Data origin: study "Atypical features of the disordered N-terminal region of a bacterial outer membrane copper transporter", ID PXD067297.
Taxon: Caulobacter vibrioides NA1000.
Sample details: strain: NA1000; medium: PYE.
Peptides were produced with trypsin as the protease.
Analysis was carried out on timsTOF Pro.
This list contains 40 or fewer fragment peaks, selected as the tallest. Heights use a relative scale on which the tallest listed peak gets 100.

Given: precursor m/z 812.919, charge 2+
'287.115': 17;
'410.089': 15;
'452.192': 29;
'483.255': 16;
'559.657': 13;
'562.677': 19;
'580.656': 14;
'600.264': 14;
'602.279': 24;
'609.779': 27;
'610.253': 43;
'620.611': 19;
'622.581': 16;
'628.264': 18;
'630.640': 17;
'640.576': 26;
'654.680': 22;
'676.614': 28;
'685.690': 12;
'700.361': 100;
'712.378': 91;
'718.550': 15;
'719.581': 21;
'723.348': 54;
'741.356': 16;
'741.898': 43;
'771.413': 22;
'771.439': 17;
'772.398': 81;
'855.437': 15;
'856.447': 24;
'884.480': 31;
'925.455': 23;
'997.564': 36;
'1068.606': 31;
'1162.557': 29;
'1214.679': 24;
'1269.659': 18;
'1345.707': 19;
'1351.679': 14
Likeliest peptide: SGGPGGGSAIIAGPDGVQK, probability 90%
Modified residues: none | Formula: C68H113N21O25 | Theoretical neutral mass: 1623.8216 Da | Share of listed intensity explained: 46% | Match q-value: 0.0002 | Source protein: Type II secretion pathway protein C (CCNA_00171, A0A0H3C2Y0) | Location: 88-106 | Order taken from the database: S1-G3, P4-G5, G6-S8, G13-K19
Peak assignments:
'287.115': 17 <?>;
'410.089': 15 <?>;
'452.192': 29 <b7-H2O>;
'483.255': 16 <?>;
'559.657': 13 <?>;
'562.677': 19 <?>;
'580.656': 14 <?>;
'600.264': 14 <?>;
'602.279': 24 <?>;
'609.779': 27 <?>;
'610.253': 43 <b9-H2O>;
'620.611': 19 <?>;
'622.581': 16 <?>;
'628.264': 18 <b9>;
'630.640': 17 <?>;
'640.576': 26 <?>;
'654.680': 22 <?>;
'676.614': 28 <?>;
'685.690': 12 <?>;
'700.361': 100 <y7>;
'712.378': 91 <y16++>;
'718.550': 15 <?>;
'719.581': 21 <?>;
'723.348': 54 <b10-H2O>;
'741.356': 16 <b10>;
'741.898': 43 <?>;
'771.413': 22 <y8>;
'771.439': 17 <?>;
'772.398': 81 <?>;
'855.437': 15 <?>;
'856.447': 24 <?>;
'884.480': 31 <y9>;
'925.455': 23 <b12>;
'997.564': 36 <y10>;
'1068.606': 31 <y11>;
'1162.557': 29 <?>;
'1214.679': 24 <?>;
'1269.659': 18 <y14>;
'1345.707': 19 <?>;
'1351.679': 14 <?>